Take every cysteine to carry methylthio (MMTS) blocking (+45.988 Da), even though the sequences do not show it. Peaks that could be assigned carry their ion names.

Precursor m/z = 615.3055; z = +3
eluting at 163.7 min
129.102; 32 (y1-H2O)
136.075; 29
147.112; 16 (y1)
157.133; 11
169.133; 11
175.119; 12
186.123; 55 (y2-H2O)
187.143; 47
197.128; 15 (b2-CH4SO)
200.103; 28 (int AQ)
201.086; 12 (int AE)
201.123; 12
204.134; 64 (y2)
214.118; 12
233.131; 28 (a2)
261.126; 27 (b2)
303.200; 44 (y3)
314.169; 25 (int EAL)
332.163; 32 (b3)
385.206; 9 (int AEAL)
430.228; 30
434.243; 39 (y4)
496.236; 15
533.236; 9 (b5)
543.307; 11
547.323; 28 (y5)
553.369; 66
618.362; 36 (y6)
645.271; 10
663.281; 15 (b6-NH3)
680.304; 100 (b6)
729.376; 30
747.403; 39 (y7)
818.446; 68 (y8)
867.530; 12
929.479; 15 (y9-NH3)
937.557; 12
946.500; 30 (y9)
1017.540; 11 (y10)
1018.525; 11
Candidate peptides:
- M(ox)LASNFFAQAEALMVGK 99%
Modifications: oxidation on M1; Elemental formula: C82H130N20O24S2; Theoretical neutral mass: 1842.9008 Da; Error: -3.3 ppm; Matched intensity: 70%; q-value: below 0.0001; Protein: Glucose-6-phosphate isomerase (PGI1, P12709)

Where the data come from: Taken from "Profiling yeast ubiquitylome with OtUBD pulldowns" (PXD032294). Species: Saccharomyces cerevisiae. Sample details: material: whole cell lysate, affinity pulldown eluate; medium: YPD; time: mid-exponential phase. Protease for the digest: trypsin. Spectra from Q Exactive.